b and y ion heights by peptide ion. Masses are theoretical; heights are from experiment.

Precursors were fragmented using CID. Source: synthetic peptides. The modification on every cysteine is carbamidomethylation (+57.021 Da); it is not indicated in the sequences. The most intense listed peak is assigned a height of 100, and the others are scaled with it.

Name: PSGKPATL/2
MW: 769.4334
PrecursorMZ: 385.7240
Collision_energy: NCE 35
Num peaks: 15
132.102 8 y1
185.092 84 b2
185.608 4 b4 2+
233.150 11 y2
242.114 1 b3
269.653 4 b6 2+
304.187 3 y3
320.177 33 b7 2+
370.208 11 b4
401.239 15 y4
529.334 3 y5
538.298 11 b6
586.356 86 y6
639.346 18 b7
673.388 100 y7

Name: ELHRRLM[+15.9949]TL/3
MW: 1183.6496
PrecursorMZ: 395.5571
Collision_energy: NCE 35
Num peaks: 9
132.102 11 y1
233.150 13 y2
325.189 3 y5 2+
380.193 21 b3
403.239 11 y6 2+
471.769 16 y7 2+
476.761 8 b7 2+
527.285 100 b8 2+
536.294 16 b4

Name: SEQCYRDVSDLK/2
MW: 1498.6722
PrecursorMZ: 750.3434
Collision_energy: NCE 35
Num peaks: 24
260.197 28 y2
345.140 1 b3
375.224 3 y3
462.256 6 y4
505.171 3 b4
519.719 2 b8 2+
561.324 22 y5
563.235 2 b9 2+
578.277 2 y9 2+
620.749 5 b10 2+
642.306 23 y10 2+
668.234 2 b5
676.351 4 y6
677.291 3 b11 2+
706.827 2 y11 2+
824.336 4 b6
832.452 3 y7
939.362 32 b7
995.516 3 y8
1038.431 11 b8
1125.463 5 b9
1155.546 3 y9
1240.490 100 b10
1353.574 20 b11

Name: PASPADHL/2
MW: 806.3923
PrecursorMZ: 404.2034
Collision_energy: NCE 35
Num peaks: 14
132.102 4 y1
169.097 43 b2
256.129 36 b3
269.161 11 y2
276.642 6 y5 2+
320.158 8 y6 2+
338.656 55 b7 2+
355.677 4 y7 2+
455.225 4 y4
539.246 15 b6
552.278 57 y5
639.310 100 y6
676.305 6 b7
710.347 21 y7

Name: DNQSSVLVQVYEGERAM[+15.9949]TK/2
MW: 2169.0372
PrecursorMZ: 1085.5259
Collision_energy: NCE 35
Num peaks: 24
622.334 9 y5
631.268 6 b6
744.352 19 b7
770.395 6 y13 2+
808.398 31 y7
819.930 6 y14 2+
843.421 12 b8
863.446 6 y15 2+
906.962 6 y16 2+
937.441 19 y8
970.991 12 y17 2+
971.479 9 b9
1012.473 9 b18 2+
1028.012 100 y18 2+
1070.548 9 b10
1100.504 28 y9
1199.573 28 y10
1327.631 50 y11
1362.654 16 b12
1426.699 28 y12
1539.784 25 y13
1638.852 6 y14
1704.819 6 b15
1775.856 6 b16

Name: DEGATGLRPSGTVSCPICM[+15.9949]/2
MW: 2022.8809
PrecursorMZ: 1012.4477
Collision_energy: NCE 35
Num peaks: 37
326.084 25 y2
373.135 1 b4
439.168 2 y3
474.183 2 b5
531.205 3 b6
536.221 100 y4
644.289 5 b7
696.251 35 y5
744.841 1 b15 2+
775.860 6 y14 2+
783.283 40 y6
793.367 2 b16 2+
800.390 98 b8
826.384 18 y15 2+
849.909 9 b17 2+
861.902 5 y16 2+
882.352 11 y7
890.413 16 y17 2+
897.442 2 b9
929.925 70 b18 2+
954.934 12 y18 2+
983.399 5 y8
984.474 14 b10
1040.421 7 y9
1041.496 9 b11
1127.453 3 y10
1142.544 15 b12
1224.506 74 y11
1241.612 74 b13
1328.644 42 b14
1380.607 26 y12
1488.675 97 b15
1493.691 3 y13
1550.712 10 y14
1585.728 1 b16
1651.760 2 y15
1698.812 42 b17

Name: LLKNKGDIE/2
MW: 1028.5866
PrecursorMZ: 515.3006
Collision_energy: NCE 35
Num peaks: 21
148.060 4 y1
227.175 11 b2
235.160 2 b4 2+
261.145 16 y2
281.148 1 y5 2+
355.270 3 b3
376.171 3 y3
385.232 9 b7 2+
402.217 46 y7 2+
433.193 16 y4
441.774 100 b8 2+
458.759 31 y8 2+
469.313 4 b4
561.288 3 y5
597.408 4 b5
654.430 2 b6
675.331 25 y6
769.457 24 b7
803.426 46 y7
882.541 17 b8
916.510 4 y8

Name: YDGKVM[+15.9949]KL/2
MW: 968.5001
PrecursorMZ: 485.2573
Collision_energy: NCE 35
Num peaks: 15
260.197 11 y2
279.098 36 b2
336.119 5 b3
346.212 100 y6 2+
403.726 20 y7 2+
407.232 13 y3
419.710 25 b7 2+
464.214 4 b4
506.301 22 y4
563.282 7 b5
634.396 3 y5
691.417 62 y6
710.318 14 b6
806.444 13 y7
838.413 6 b7

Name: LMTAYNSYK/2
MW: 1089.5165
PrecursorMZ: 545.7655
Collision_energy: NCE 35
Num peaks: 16
245.132 22 b2
310.176 1 y2
346.180 6 b3
373.179 1 y6 2+
397.208 2 y3
417.217 4 b4
423.703 6 y7 2+
489.223 4 y8 2+
511.251 4 y4
580.280 2 b5
674.314 15 y5
694.323 1 b6
745.352 13 y6
846.399 100 y7
944.418 1 b8
977.440 3 y8

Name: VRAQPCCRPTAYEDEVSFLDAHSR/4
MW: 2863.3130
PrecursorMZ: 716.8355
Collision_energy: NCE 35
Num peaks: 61
235.627 3 y4 2+
262.151 3 y2
276.666 1 b5 2+
293.141 2 y5 2+
349.683 4 y6 2+
356.682 1 b6 2+
399.210 5 y3
409.534 2 b10 3+
423.217 7 y7 2+
455.272 2 b4
466.733 9 y8 2+
470.247 17 y4
487.568 1 b12 3+
514.747 2 b8 2+
516.267 8 y9 2+
523.239 1 y13 3+
530.582 1 b13 3+
546.918 1 y14 3+
552.325 2 b5
563.274 3 b9 2+
568.924 4 b14 3+
580.788 5 y10 2+
585.274 38 y5
611.938 4 b15 3+
612.951 4 y16 3+
613.798 3 b10 2+
638.302 6 y11 2+
644.961 5 b16 3+
649.316 18 b11 2+
664.985 3 y17 3+
673.972 12 b17 3+
698.358 66 y6
702.823 14 y12 2+
730.848 18 b12 2+
771.672 2 y19 3+
784.355 4 y13 2+
795.369 25 b13 2+
799.032 4 b20 3+
804.023 4 y20 3+
819.873 2 y14 2+
822.711 4 b21 3+
845.426 19 y7
846.709 13 y21 3+
852.883 52 b14 2+
868.397 9 b22 3+
870.397 2 y15 2+
872.387 4 b7
897.408 4 b23 3+
917.404 100 b15 2+
918.924 30 y16 2+
922.422 1 y23 3+
932.458 36 y8
966.938 39 b16 2+
996.974 3 y17 2+
1010.454 23 b17 2+
1028.488 2 b8
1031.527 4 y9
1083.988 23 b18 2+
1140.530 3 b19 2+
1198.044 7 b20 2+
1233.562 5 b21 2+

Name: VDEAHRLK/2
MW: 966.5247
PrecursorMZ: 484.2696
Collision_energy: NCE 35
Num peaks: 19
147.113 4 y1
215.103 18 b2
260.197 6 y2
277.182 4 y4 2+
312.701 10 y5 2+
344.145 9 b3
354.675 7 b6 2+
377.222 100 y6 2+
411.217 9 b7 2+
415.182 6 b4
416.298 22 y3
434.735 39 y7 2+
552.241 10 b5
553.357 31 y4
624.394 27 y5
708.342 10 b6
753.437 13 y6
821.426 15 b7
868.464 3 y7

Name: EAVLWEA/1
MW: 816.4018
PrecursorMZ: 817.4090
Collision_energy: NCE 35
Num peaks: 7
300.155 11 b3
405.177 16 y3
413.239 10 b4
518.261 11 y4
599.319 77 b5
617.329 7 y5
728.361 100 b6